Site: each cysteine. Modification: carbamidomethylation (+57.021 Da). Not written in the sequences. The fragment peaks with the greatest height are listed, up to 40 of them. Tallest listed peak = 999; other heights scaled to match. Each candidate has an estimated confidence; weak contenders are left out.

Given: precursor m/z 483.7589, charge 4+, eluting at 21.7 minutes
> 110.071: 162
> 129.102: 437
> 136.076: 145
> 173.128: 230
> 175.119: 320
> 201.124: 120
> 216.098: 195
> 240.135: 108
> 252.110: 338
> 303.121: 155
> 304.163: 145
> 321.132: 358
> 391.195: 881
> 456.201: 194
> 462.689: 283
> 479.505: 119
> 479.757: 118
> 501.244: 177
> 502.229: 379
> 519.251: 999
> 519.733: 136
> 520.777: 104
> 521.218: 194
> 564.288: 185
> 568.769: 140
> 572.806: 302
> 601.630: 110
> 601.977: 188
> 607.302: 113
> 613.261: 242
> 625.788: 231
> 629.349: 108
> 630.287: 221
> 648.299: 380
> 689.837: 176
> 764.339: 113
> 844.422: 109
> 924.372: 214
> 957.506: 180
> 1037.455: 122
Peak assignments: y1 +R 175.119, y4 +CEG 521.218, y6 +DK 764.339, y7 +C 924.372, y7^2+ 462.689, y8 +I 1037.455, y9^2+ +V 568.769, y10^2+ +N 625.788, y11^2+ +K 689.837, y14^3+ +ALQ 564.288, y15^3+ +L 601.977, y4-18^2+ 252.110, p-17^4+ 479.505, p-17^4+ M+1 479.757
Possible identities:
1) KLALQKNVICDKCEGR (0.99)
PTMs: only the fixed ones; Error: -0.8 ppm; Matched intensity: 29%; From protein: DnaJ homolog subfamily A member 1 (DNAJA1, P31689); Organism: Homo sapiens

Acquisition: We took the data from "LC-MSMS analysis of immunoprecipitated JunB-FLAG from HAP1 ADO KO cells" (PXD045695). The sample comes from Homo sapiens. Conditions of this sample: strain: HAP1; material: cells; genotype: ADO knockout, transfected with JUNB-FLAG plasmid; health: chronic myelogenous leukemia derived cell line; treatment: non-targeting control siRNA; dose: 25 nM siRNA; medium: IMDM; extract: JUNB-FLAG immunoprecipitation (Flag-Trap), Arg-C digest. Instrument: Orbitrap Eclipse; fragmentation: HCD.